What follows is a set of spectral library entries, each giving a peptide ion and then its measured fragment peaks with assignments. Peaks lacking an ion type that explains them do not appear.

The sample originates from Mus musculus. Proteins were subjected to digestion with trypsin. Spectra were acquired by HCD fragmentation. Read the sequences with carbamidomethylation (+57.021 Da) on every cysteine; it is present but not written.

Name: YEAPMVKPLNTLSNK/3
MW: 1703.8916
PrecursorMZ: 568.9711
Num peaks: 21
129.102 65 y1-H2O
130.086 20 y1-NH3
136.076 100 immonium Y
147.113 29 y1
261.155 34 y2
265.118 67 a2
293.112 66 b2
300.138 7 APM internal
328.168 18 PMV internal
348.191 11 y3
364.148 12 b3
399.208 9 APMV internal
447.923 11 y12³⁺
507.801 8 y9²⁺
622.853 10 y11²⁺
671.381 34 y12²⁺
676.359 9 y6
706.899 17 y13²⁺
886.498 53 y8
1014.591 16 y9
1113.654 9 y10
Assignment confidence: firm, 99%

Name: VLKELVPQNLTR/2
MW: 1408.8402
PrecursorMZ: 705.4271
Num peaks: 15
101.071 8 immonium Q
102.055 7 immonium E
175.119 26 y1
185.164 18 a2
213.160 6 b2
452.289 8 b4-H2O
470.299 33 b4
583.387 14 b5
599.353 24 y10²⁺
682.455 14 b6
728.404 100 y6
827.469 33 y7
940.561 33 y8
1069.601 43 y9
1197.706 10 y10
Assignment confidence: firm, 99%